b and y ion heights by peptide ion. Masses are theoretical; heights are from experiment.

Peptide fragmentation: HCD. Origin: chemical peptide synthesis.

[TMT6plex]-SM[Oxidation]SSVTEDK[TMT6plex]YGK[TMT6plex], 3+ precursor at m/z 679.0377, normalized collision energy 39
317.202:19 (b(1))
376.276:11 (y(1))
433.297:22 (y(2))
464.238:2 (b(2))
477.313:100 (y(4)++)
534.826:15 (y(5)++)
551.270:1 (b(3))
596.361:18 (y(3))
599.348:8 (y(6)++)
638.302:2 (b(4))
649.871:11 (y(7)++)
699.406:7 (y(8)++)
720.376:1 (b(9)++)
737.370:2 (b(5))
742.922:16 (y(9)++)
786.438:10 (y(10)++)
830.419:1 (b(11)++)
953.618:2 (y(4))
1068.645:2 (y(5))
1082.487:2 (b(8))
1197.688:1 (y(6))
1298.736:2 (y(7))

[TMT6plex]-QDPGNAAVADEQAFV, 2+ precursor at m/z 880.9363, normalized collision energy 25
265.155:16 (y(2))
336.192:4 (y(3))
358.229:4 (b(1))
464.250:4 (y(4))
473.256:29 (b(2))
741.373:16 (b(5))
812.410:24 (b(6))
883.447:58 (b(7))
982.516:100 (b(8))
1053.553:44 (b(9))
1168.580:20 (b(10))
1297.622:24 (b(11))
1425.681:11 (b(12))
1496.718:9 (b(13))

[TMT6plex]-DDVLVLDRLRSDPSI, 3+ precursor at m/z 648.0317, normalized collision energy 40
132.102:13 (y(1))
219.134:13 (y(2))
316.187:26 (y(3))
345.197:17 (b(1))
460.224:96 (b(2))
472.270:22 (y(8)++)
559.292:100 (b(3))
578.332:9 (b(8)++)
586.325:4 (y(10)++)
672.377:96 (b(4))
674.347:4 (y(6))
692.401:9 (y(12)++)
741.936:9 (y(13)++)
756.441:4 (b(11)++)
771.445:35 (b(5))
787.431:4 (y(7))
799.449:4 (y(14)++)
813.954:9 (b(12)++)
884.529:9 (b(6))
999.556:17 (b(7))

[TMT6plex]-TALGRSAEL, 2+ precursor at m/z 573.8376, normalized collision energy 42
132.102:27 (y(1))
261.145:8 (y(2))
331.218:56 (b(1))
332.182:2 (y(3))
364.734:70 (b(5)++)
402.255:100 (b(2))
408.250:20 (b(6)++)
419.214:2 (y(4))
443.769:17 (b(7)++)
508.290:55 (b(8)++)
515.339:97 (b(3))
572.361:57 (b(4))
575.315:6 (y(5))
632.336:30 (y(6))
745.420:18 (y(7))
816.457:40 (y(8))

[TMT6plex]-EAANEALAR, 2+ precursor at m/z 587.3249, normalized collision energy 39
175.119:91 (y(1))
246.156:8 (y(2))
359.213:30 (b(1))
430.277:39 (y(4))
501.287:21 (b(3))
559.320:6 (y(5))
615.330:33 (b(4))
673.363:6 (y(6))
744.373:70 (b(5))
815.410:100 (b(6))
928.494:22 (b(7))
999.531:14 (b(8))

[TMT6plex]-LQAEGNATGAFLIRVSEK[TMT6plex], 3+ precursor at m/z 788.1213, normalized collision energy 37
343.254:100 (b(1))
376.276:67 (y(1))
471.313:67 (b(2))
542.350:33 (b(3))
592.350:50 (y(3))
671.393:50 (b(4))
691.419:50 (y(4))
842.457:17 (b(6))
846.486:50 (y(14)++)
911.007:17 (y(15)++)
946.526:50 (y(16)++)
1010.555:50 (y(17)++)
1142.600:17 (b(10))

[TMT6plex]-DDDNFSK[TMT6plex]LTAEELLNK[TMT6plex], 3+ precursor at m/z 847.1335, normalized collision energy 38
345.197:55 (b(1))
376.276:73 (y(1))
460.224:64 (b(2))
490.319:78 (y(2))
575.251:100 (b(3))
603.403:48 (y(3))
640.830:57 (b(7)++)
689.294:33 (b(4))
697.372:31 (b(8)++)
716.487:34 (y(4))
747.896:27 (b(9)++)
783.414:17 (b(10)++)
809.003:4 (y(10)++)
836.362:22 (b(5))
845.529:20 (y(5))
847.935:31 (b(11)++)
912.457:63 (b(12)++)
923.394:19 (b(6))
968.999:14 (b(13)++)
974.572:23 (y(6))
983.075:10 (y(13)++)
1025.541:10 (b(14)++)
1045.609:20 (y(7))
1082.562:4 (b(15)++)
1146.657:18 (y(8))
1259.741:12 (y(9))